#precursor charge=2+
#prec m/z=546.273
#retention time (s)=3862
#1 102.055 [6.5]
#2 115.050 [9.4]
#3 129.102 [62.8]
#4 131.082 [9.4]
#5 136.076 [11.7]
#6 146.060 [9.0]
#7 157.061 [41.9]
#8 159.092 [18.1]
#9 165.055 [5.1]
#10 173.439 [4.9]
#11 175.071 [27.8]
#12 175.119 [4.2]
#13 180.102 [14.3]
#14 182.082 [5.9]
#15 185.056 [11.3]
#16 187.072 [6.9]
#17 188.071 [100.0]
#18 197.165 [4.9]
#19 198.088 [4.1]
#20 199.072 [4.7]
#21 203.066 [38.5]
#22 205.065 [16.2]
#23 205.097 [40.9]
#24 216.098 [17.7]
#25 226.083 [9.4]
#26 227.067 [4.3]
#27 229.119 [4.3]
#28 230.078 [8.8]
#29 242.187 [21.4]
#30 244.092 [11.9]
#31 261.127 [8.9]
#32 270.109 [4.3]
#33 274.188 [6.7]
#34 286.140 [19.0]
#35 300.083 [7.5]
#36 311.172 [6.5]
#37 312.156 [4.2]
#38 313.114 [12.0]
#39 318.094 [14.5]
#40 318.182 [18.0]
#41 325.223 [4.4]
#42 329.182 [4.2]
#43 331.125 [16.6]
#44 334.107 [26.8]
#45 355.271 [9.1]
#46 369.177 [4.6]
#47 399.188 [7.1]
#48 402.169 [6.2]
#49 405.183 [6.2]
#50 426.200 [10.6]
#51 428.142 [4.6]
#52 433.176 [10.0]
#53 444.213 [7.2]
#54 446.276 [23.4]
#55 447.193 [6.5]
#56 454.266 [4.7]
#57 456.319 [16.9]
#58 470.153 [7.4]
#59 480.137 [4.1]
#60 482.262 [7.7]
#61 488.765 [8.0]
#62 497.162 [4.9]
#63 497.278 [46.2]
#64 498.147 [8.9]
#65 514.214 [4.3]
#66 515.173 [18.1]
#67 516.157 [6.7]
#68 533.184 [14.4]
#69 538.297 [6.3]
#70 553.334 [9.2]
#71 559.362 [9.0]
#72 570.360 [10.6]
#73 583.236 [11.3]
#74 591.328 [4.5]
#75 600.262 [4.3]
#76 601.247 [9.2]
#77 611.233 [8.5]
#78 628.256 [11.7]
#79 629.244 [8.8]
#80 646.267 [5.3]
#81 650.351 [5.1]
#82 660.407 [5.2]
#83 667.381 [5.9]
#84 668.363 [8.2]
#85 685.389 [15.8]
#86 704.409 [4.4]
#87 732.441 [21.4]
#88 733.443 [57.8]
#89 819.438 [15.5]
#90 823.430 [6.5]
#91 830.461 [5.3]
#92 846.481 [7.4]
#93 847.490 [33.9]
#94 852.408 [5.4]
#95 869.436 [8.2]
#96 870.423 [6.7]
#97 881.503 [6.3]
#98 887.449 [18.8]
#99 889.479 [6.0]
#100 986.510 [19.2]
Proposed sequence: SDDNTLKIW (99%)
Mods: none
Calculated mass: 1090.5295 Da
Explained intensity: 30%
Bonds covered: 7 of 8
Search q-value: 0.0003
Taxon: Homo sapiens
Order not fixed by the main ion series: S1-D2
Peak identities: y1 205.097, b2 203.066, a2 175.071, y3 446.276, b8 887.449, b5-H2O 515.173, Imm-W 159.092, y2 318.182, int TLKI 456.319, int DNT 331.125, b3 318.094, b5 533.184, int DNT-H2O 313.114, b6-H2O 628.256, b2-H2O 185.056, int LKI 355.271, y4 559.362, b6-NH3 629.244, b8-H2O 869.436, b3-H2O 300.083, int DNTL 444.213, b5-NH3 516.157, b8-NH3 870.423, int NTL-H2O 311.172, y7 889.479, b6 646.267, y5 660.407, int NTL 329.182
Further peaks fit a co-eluting peptide: RLASYLDRV, charge 2, m/z 546.81; its peaks: y2 274.188, b5 591.328, b6 704.409, b7 819.438, y7 823.430

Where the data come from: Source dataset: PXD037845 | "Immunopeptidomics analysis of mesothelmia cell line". Biological source: Homo sapiens. Was there a digestion step? No, the peptides were measured without protease treatment. Instrument for these spectra: Orbitrap Fusion.